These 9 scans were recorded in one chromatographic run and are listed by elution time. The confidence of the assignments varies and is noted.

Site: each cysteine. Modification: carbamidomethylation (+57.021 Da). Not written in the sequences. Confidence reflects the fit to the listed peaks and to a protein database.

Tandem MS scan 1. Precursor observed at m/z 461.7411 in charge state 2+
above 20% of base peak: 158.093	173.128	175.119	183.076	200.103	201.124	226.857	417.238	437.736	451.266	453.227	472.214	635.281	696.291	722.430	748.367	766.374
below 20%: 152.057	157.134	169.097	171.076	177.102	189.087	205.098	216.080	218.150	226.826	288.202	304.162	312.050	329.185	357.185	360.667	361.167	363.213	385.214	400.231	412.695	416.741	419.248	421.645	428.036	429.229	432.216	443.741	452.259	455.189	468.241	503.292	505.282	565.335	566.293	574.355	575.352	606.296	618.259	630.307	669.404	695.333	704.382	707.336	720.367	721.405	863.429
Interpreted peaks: 158.093 y1-17 | 175.119 y1 | 288.202 y2 | 357.185 b3 | 451.266 y3 | 453.227 prec-17(2+) | 455.189 b4-17 | 472.214 b4 | 566.293 y4 | 618.259 b5-17 | 635.281 b5 | 695.333 y5 | 720.367 a6 | 748.367 b6 | 766.374 y6
Best match: RAEDYLR
Confidence in the match: 99%

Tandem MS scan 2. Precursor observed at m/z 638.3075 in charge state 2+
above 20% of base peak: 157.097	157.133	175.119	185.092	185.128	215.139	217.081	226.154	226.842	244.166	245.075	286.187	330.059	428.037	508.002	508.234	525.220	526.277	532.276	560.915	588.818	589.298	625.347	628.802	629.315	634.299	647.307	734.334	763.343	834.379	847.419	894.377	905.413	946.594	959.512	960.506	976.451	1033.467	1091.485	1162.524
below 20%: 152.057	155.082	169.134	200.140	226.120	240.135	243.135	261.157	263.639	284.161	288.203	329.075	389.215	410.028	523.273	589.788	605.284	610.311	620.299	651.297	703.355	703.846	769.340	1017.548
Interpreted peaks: 175.119 y1 | 215.139 a2 | 243.135 b2 | 508.234 y9-18(2+) | 634.299 y5 | 763.343 y6 | 834.379 y7 | 905.413 y8 | 1033.467 y9 | 1162.524 y10
Best match: IEQAAEGLECR
Confidence in the match: 99%

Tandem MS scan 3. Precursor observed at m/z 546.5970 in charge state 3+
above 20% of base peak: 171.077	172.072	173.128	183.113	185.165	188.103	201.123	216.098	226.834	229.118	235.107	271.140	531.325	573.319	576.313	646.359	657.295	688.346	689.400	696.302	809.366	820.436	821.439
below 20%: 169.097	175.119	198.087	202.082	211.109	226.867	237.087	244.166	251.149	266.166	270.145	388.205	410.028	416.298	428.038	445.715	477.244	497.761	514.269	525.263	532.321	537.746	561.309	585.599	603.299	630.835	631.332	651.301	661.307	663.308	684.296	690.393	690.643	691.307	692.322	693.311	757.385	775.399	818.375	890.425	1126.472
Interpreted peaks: 175.119 y1 | 235.107 a2 | 573.319 y9(2+) | 630.835 y10(2+) | 631.332 y10(2+) iso1 | 688.346 y11(2+) | 821.439 y6
Best match: DFDDPLNQQHRPR
Confidence in the match: 90%
Further peaks fit a co-eluting peptide: NGVMIVNTSR (2+), giving 172.072 b2 | 271.140 b3 | 477.244 y4 | 576.313 y5 | 689.400 y6 | 820.436 y7

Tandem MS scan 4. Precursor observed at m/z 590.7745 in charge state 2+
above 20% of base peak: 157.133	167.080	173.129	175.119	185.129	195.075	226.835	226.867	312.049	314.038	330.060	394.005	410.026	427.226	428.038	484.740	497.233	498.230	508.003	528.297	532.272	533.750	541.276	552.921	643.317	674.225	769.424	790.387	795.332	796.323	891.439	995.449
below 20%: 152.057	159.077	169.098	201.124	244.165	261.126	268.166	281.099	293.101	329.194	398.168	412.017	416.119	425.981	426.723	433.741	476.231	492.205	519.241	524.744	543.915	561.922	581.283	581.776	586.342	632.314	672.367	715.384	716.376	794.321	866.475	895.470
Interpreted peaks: 159.077 b2 | 175.119 y1 | 329.194 y3 | 581.776 prec-18(2+) | 643.317 y6 | 790.387 y7 | 891.439 y8
Best match: TGMTFDAQPGR
Confidence in the match: 90%

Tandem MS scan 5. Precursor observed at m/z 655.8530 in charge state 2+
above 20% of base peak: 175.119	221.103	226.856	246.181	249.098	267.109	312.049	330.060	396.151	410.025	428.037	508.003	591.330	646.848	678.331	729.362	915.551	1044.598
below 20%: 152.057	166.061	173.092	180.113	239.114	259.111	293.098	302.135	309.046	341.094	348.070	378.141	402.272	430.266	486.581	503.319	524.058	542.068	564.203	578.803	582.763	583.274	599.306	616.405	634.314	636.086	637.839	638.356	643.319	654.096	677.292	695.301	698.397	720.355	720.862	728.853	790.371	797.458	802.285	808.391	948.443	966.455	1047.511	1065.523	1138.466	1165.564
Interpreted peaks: 239.114 a2 | 246.181 y2 | 249.098 b2-18 | 267.109 b2 | 378.141 b3-18 | 396.151 b3 | 402.272 y4 | 503.319 y5 | 564.203 b5-18 | 591.330 y11(2+) | 616.405 y6 | 646.848 prec-18(2+) | 677.292 b6-18 | 695.301 b6 | 790.371 b7-18 | 808.391 b7 | 915.551 y9 | 948.443 b9-18 | 966.455 b9 | 1044.598 y10 | 1047.511 b10-18 | 1065.523 b10
Best match: EHEGEIITGVVK
Confidence in the match: 99%

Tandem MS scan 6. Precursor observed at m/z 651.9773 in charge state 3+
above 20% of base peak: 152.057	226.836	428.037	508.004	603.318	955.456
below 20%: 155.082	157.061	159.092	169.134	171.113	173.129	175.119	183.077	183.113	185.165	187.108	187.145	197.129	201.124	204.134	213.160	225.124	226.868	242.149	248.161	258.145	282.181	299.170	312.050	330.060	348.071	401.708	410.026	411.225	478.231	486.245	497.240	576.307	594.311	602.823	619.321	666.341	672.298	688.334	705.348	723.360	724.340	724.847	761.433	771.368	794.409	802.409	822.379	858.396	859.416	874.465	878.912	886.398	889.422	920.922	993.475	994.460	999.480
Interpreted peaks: 173.129 a2 | 183.113 b2-18 | 201.124 b2 | 248.161 y2 | 282.181 b3-18 | 411.225 y3 | 478.231 y8(2+) | 594.311 y5-17 | 672.298 b13(2+) | 771.368 y6 | 858.396 y7 | 886.398 b9 | 920.922 y17(2+) | 955.456 y8 | 999.480 b10
Best match: ISVMGHGM[+15.9949]GIPSCSIYTK
Confidence in the match: 55%
Competing matches: ISVM[+15.9949]GHGMGIPSCSIYTK 45%
Localization is not certain.

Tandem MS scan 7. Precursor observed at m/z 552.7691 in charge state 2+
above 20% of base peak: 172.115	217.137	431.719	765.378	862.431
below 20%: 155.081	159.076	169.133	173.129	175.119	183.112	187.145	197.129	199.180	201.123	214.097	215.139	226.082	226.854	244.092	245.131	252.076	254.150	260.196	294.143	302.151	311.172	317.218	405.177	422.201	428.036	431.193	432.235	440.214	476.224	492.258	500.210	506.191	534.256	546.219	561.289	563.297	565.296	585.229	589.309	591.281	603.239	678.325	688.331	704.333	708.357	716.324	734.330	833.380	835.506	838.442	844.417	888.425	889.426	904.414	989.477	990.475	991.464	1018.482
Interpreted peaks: 173.129 a2 | 175.119 y1 | 183.112 b2-18 | 201.123 b2 | 254.150 b3-18 | 476.224 y3 | 589.309 y4 | 704.333 y5 | 833.380 y6 | 904.414 y7
Best match: LSAEDIWDR
Confidence in the match: 90%

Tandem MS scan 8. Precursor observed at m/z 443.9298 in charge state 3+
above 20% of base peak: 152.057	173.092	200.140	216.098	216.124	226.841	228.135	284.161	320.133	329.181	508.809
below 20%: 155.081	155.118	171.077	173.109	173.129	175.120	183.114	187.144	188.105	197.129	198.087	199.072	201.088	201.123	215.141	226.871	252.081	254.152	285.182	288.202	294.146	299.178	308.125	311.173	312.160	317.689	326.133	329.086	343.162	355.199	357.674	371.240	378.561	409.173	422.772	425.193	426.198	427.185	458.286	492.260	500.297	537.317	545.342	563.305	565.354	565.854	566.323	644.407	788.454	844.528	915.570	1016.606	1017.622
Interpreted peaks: 173.092 a2 | 175.120 y1 | 201.088 b2 | 288.202 y2 | 422.772 y7(2+) | 458.286 y8(2+) | 500.297 y9-17(2+) | 508.809 y9(2+) | 545.342 y4 | 565.354 y10(2+) | 644.407 y5 | 844.528 y7 | 915.570 y8 | 1016.606 y9
Best match: AEITASLVKELR
Confidence in the match: 99%

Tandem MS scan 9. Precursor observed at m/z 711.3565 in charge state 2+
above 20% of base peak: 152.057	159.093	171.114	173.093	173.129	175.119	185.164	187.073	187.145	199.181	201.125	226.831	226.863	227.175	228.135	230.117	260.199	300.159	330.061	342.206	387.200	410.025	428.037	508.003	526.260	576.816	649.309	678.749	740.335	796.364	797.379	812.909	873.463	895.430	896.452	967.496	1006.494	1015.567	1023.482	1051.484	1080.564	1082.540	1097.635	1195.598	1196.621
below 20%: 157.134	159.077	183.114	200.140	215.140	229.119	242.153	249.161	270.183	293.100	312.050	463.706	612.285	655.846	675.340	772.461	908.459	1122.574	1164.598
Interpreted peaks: 159.077 a2 | 175.119 y1 | 187.073 b2 | 300.159 b3 | 387.200 y3 | 796.364 y6 | 895.430 y7 | 1023.482 y8 | 1122.574 y9
Best match: EGIVQVFFDPDR
Confidence in the match: 99%

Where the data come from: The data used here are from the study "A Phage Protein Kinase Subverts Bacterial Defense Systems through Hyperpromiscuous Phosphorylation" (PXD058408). Organism(s): Escherichia coli. Sample conditions: material: cells. Digestion was done with trypsin. Peptides were fragmented with HCD.